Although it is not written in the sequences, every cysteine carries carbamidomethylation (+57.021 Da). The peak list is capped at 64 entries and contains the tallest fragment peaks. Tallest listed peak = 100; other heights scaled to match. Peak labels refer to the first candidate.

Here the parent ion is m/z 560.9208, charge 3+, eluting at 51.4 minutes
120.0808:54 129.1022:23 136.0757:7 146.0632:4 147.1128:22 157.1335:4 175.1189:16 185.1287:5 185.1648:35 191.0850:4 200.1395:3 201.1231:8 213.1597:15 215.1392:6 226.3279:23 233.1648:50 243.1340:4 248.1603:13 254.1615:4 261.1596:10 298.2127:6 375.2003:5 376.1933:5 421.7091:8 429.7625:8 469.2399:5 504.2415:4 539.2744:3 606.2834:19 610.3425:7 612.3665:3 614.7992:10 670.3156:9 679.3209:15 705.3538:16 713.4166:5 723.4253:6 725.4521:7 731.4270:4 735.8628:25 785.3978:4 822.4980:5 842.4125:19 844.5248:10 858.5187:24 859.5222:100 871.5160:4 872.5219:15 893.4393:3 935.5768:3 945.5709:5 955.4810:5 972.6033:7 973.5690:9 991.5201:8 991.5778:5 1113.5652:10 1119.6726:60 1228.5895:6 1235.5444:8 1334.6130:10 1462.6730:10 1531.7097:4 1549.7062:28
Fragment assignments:
y1 175.1189
y3 375.2003
y4 504.2415
y9 1235.5444
y10 1334.6130
y11 1462.6730
y12 1549.7062
a2 191.0850
ID: MSQVMREWEEAER
Estimated confidence: probable, 90%
Modifications: none
Chemical formula: C69H109N21O24S2
Monoisotopic mass: 1679.7396 Da
Precursor mass error: +0.6 ppm
Share of listed intensity explained: 10%
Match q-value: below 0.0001
Protein: Amyloid-beta precursor protein (App, P08592)
Residues: 406-418
Measured neutral mass: 1679.741 Da
Order not fixed by the main ion series: M5-E9, A11-E12

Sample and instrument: The biological material was derived from Rattus norvegicus. The digesting enzyme was trypsin. The experiment used Orbitrap Exploris 480 as its mass spectrometer.